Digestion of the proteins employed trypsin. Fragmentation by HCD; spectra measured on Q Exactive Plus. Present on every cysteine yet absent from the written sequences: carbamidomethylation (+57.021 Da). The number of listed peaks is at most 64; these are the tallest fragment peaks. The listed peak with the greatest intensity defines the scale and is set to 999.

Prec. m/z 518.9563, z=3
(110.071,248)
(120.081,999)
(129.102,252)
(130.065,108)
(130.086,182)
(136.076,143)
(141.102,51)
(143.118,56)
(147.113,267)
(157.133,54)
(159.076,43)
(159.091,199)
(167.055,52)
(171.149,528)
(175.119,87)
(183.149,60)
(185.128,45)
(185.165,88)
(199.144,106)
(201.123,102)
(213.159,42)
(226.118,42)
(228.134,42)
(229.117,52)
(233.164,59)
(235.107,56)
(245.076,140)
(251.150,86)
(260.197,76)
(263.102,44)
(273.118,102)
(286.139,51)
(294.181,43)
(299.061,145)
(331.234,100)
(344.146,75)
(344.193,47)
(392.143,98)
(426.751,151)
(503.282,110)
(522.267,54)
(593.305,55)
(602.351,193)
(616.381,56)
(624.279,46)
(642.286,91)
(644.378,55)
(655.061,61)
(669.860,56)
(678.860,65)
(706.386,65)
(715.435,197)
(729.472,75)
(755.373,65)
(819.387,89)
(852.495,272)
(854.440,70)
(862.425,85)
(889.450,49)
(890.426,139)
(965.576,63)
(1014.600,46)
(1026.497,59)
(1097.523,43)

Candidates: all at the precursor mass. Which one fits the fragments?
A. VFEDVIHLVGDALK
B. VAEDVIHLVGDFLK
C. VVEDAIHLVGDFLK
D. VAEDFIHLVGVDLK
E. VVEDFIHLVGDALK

Answer: E

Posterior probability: 99%
Annotated peaks: {"147.11": "y1 +K", "260.20": "y2 +L", "331.23": "y3 +A", "503.28": "y5 +GD", "602.35": "y6 +V", "715.44": "y7 +L", "852.50": "y8 +H", "426.75": "y8^2", "965.58": "y9 +I", "678.86": "y12^2 +EDF", "199.14": "b2 +VV", "129.10": "y1-H2O", "130.09": "y1-NH3", "669.86": "y12-H2O^2", "171.15": "a2", "157.13": "int(AL-CO)", "185.13": "int(AL)", "185.17": "int(LV-CO)", "201.12": "int(VE-CO)", "213.16": "int(LV)", "229.12": "int(VE)", "235.11": "int(DF-CO)", "245.08": "int(ED)", "251.15": "int(IH)", "263.10": "int(DF)", "344.15": "int(VED)", "392.14": "int(EDF)", "110.07": "imm. H", "120.08": "imm. F"}